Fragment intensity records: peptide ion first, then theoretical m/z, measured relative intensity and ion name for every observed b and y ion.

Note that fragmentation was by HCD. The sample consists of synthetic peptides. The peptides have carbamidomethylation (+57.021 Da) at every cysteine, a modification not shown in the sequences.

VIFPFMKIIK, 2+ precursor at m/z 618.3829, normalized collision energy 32
• 147.113:59.0 [y1]
• 213.160:82.8 [b2]
• 260.197:17.1 [y2]
• 390.246:9.0 [y6++]
• 438.772:63.3 [y7++]
• 512.307:63.0 [y8++]
• 632.416:10.4 [y5]
• 779.485:18.1 [y6]
• 876.538:100.0 [y7]
• 1023.606:53.2 [y8]

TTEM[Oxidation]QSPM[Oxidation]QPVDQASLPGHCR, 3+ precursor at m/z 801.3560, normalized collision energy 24
• 175.119:2.0 [y1]
• 203.103:8.3 [b2]
• 313.645:20.6 [y5++]
• 332.145:5.5 [b3]
• 335.150:3.3 [y2]
• 370.187:3.9 [y6++]
• 413.703:3.6 [y7++]
• 449.222:3.2 [y8++]
• 472.209:1.0 [y3]
• 479.181:10.8 [b4]
• 513.251:5.4 [y9++]
• 529.230:2.9 [y4]
• 570.764:9.9 [y10++]
• 607.239:12.8 [b5]
• 620.299:0.8 [y11++]
• 626.283:63.0 [y5]
• 668.825:35.3 [y12++]
• 694.271:21.2 [b6]
• 732.854:5.1 [y13++]
• 739.367:7.1 [y6]
• 791.324:1.2 [b7]
• 806.372:3.9 [y14++]
• 826.399:20.7 [y7]
• 854.898:100.0 [y15++]
• 897.436:10.3 [y8]
• 898.414:48.4 [y16++]
• 938.359:3.1 [b8]
• 962.444:14.3 [y17++]
• 1025.495:7.7 [y9]
• 1035.961:14.2 [y18++]
• 1066.418:12.1 [b9]
• 1100.483:9.2 [y19++]
• 1140.521:10.7 [y10]
• 1151.006:0.8 [y20++]
• 1239.590:2.2 [y11]
• 1262.539:2.6 [b11]
• 1336.643:7.8 [y12]
• 1377.566:1.6 [b12]
• 1464.701:0.5 [y13]
• 1776.778:1.2 [b16]

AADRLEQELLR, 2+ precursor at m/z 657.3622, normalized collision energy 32
• 143.081:9.1 [b2]
• 175.119:72.2 [y1]
• 258.108:5.7 [b3]
• 288.203:7.5 [y2]
• 392.701:3.4 [b7++]
• 401.287:25.4 [y3]
• 414.210:13.4 [b4]
• 457.222:12.8 [b8++]
• 513.764:2.6 [b9++]
• 527.294:4.2 [b5]
• 528.812:100.0 [y8++]
• 530.330:7.9 [y4]
• 586.325:8.2 [y9++]
• 621.844:1.7 [y10++]
• 656.336:28.3 [b6]
• 658.388:33.6 [y5]
• 784.395:8.7 [b7]
• 787.431:25.4 [y6]
• 900.515:28.0 [y7]
• 913.437:41.3 [b8]
• 1026.521:26.5 [b9]
• 1139.605:28.0 [b10]

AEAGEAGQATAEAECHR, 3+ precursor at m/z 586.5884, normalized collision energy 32
• 175.119:25.3 [y1]
• 201.087:100.0 [b2]
• 272.124:10.6 [b3]
• 312.178:14.2 [y2]
• 329.146:14.0 [b4]
• 472.209:20.4 [y3]
• 487.211:8.7 [y8++]
• 522.730:17.2 [y9++]
• 601.251:16.1 [y4]
• 615.270:27.1 [y11++]
• 650.789:34.0 [y12++]
• 672.288:42.0 [y5]
• 715.310:7.4 [y13++]
• 743.821:19.3 [y14++]
• 779.339:31.5 [y15++]
• 801.331:33.4 [y6]
• 872.368:54.5 [y7]
• 973.416:65.0 [y8]
• 1044.453:51.3 [y9]
• 1172.511:10.8 [y10]
• 1229.533:16.1 [y11]

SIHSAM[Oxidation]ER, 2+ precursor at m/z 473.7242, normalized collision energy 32
• 175.119:25.8 [y1]
• 201.123:8.6 [b2]
• 338.182:23.9 [b3]
• 373.666:100.0 [y6++]
• 430.208:3.3 [y7++]
• 522.234:13.0 [y4]
• 609.266:61.7 [y5]
• 746.325:26.4 [y6]

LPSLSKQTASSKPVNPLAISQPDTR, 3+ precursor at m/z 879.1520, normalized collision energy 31
• 175.119:19.7 [y1]
• 211.144:25.3 [b2]
• 276.167:72.9 [y2]
• 298.176:20.6 [b3]
• 411.260:10.2 [b4]
• 488.246:25.3 [y4]
• 549.301:14.8 [y10++]
• 606.323:5.7 [y11++]
• 614.848:7.5 [b12++]
• 616.305:10.6 [y5]
• 626.387:12.2 [b6]
• 703.337:46.7 [y6]
• 712.909:7.0 [b14++]
• 754.446:9.0 [b7]
• 769.930:12.2 [b15++]
• 816.421:53.2 [y7]
• 818.457:15.7 [b16++]
• 855.463:12.9 [y16++]
• 874.999:9.2 [b17++]
• 887.458:64.8 [y8]
• 926.531:11.9 [b9]
• 941.505:9.4 [y18++]
• 1000.542:17.4 [y9]
• 1005.534:9.3 [y19++]
• 1097.595:100.0 [y10]
• 1100.595:9.4 [b11]
• 1113.098:11.7 [y21++]
• 1180.645:6.8 [b23++]
• 1211.638:42.8 [y11]
• 1213.156:14.4 [y23++]
• 1228.690:14.0 [b12]
• 1310.706:9.7 [y12]
• 1407.759:61.2 [y13]

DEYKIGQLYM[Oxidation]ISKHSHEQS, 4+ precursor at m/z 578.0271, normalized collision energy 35
• 106.050:56.1 [y1]
• 234.108:19.2 [y2]
• 245.077:100.0 [b2]
• 362.654:2.4 [y6++]
• 363.151:7.3 [y3]
• 408.140:8.0 [b3]
• 417.703:3.7 [b7++]
• 426.702:2.6 [y7++]
• 470.218:9.3 [y8++]
• 474.245:5.4 [b8++]
• 500.210:15.2 [y4]
• 526.760:12.9 [y9++]
• 536.235:5.2 [b4]
• 554.263:4.3 [y14+++]
• 587.242:9.3 [y5]
• 600.277:28.3 [y10++]
• 629.295:17.5 [b10++]
• 634.656:17.5 [y16+++]
• 649.319:10.4 [b5]
• 681.809:37.2 [y11++]
• 685.837:9.2 [b11++]
• 689.011:21.7 [y17+++]
• 706.341:25.0 [b6]
• 724.301:19.1 [y6]
• 729.353:4.7 [b12++]
• 738.351:18.6 [y12++]
• 830.891:25.0 [y14++]
• 834.399:15.9 [b7]
• 852.396:8.9 [y7]
• 887.433:28.1 [y15++]
• 939.428:11.8 [y8]
• 947.483:8.7 [b8]
• 1052.512:7.5 [y9]

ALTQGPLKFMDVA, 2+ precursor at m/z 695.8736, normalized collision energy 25
• 185.128:39.0 [b2]
• 189.123:32.5 [y2]
• 286.176:19.8 [b3]
• 304.150:7.4 [y3]
• 414.235:8.5 [b4]
• 435.191:3.8 [y4]
• 471.256:16.4 [b5]
• 478.782:4.2 [b9++]
• 489.260:1.5 [y9++]
• 568.309:3.0 [b6]
• 582.259:4.7 [y5]
• 601.816:92.9 [b11++]
• 603.813:8.1 [y11++]
• 651.350:14.4 [b12++]
• 681.393:10.1 [b7]
• 710.354:11.9 [y6]
• 809.488:13.4 [b8]
• 823.438:1.6 [y7]
• 920.491:29.0 [y8]
• 956.556:18.8 [b9]
• 977.512:55.5 [y9]
• 1087.597:24.5 [b10]
• 1105.571:5.9 [y10]
• 1202.624:100.0 [b11]
• 1206.619:14.5 [y11]
• 1301.692:2.4 [b12]

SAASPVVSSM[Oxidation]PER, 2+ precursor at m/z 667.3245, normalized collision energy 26
• 159.076:21.4 [b2]
• 175.119:1.7 [y1]
• 230.114:21.3 [b3]
• 317.146:30.9 [b4]
• 361.661:0.2 [y6++]
• 401.214:10.6 [y3]
• 411.195:0.4 [y7++]
• 414.198:3.2 [b5]
• 460.729:0.9 [y8++]
• 509.255:100.0 [y9++]
• 513.267:6.9 [b6]
• 548.250:3.2 [y4]
• 552.771:28.2 [y10++]
• 588.290:3.6 [y11++]
• 612.335:6.5 [b7]
• 623.808:0.6 [y12++]
• 635.282:10.3 [y5]
• 699.367:1.7 [b8]
• 722.314:38.2 [y6]
• 786.399:0.5 [b9]
• 821.382:32.2 [y7]
• 920.451:9.4 [y8]
• 933.435:1.5 [b10]
• 1017.503:91.7 [y9]
• 1104.535:11.9 [y10]
• 1159.530:0.4 [b12]
• 1175.573:4.9 [y11]

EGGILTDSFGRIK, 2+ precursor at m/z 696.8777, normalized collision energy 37
• 147.113:5.2 [y1]
• 187.071:4.0 [b2]
• 244.093:49.4 [b3]
• 260.197:3.2 [y2]
• 354.214:1.8 [y6++]
• 357.177:21.1 [b4]
• 411.727:2.0 [y7++]
• 416.298:2.8 [y3]
• 462.251:5.5 [y8++]
• 470.261:1.7 [b5]
• 473.319:14.1 [y4]
• 518.793:6.5 [y9++]
• 571.309:0.3 [b6]
• 575.335:1.0 [y10++]
• 603.846:1.5 [y11++]
• 620.388:13.9 [y5]
• 632.356:1.6 [y12++]
• 707.420:75.9 [y6]
• 822.447:51.0 [y7]
• 923.495:100.0 [y8]
• 1036.579:73.8 [y9]
• 1133.559:2.3 [b11]
• 1149.663:2.5 [y10]
• 1206.684:2.6 [y11]
• 1263.706:1.2 [y12]

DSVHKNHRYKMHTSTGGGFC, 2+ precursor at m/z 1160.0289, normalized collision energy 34
• 179.048:51.9 [y1]
• 326.117:33.4 [y2]
• 439.194:86.6 [b4]
• 567.289:63.0 [b5]
• 681.331:57.0 [b6]
• 786.309:34.2 [y8]
• 818.390:44.7 [b7]
• 911.942:46.4 [b15++]
• 923.368:91.7 [y9]
• 940.453:49.8 [b16++]
• 940.936:41.8 [y16++]
• 968.963:67.2 [b17++]
• 1009.465:76.0 [y17++]
• 1054.408:36.0 [y10]
• 1071.008:82.3 [b19++]
• 1102.516:100.0 [y19++]
• 1137.555:26.8 [b9]
• 1182.503:27.5 [y11]
• 1265.650:68.3 [b10]
• 1396.690:48.1 [b11]
• 1501.667:49.8 [y13]
• 1533.749:49.3 [b12]
• 1638.726:35.3 [y14]
• 1752.769:46.8 [y15]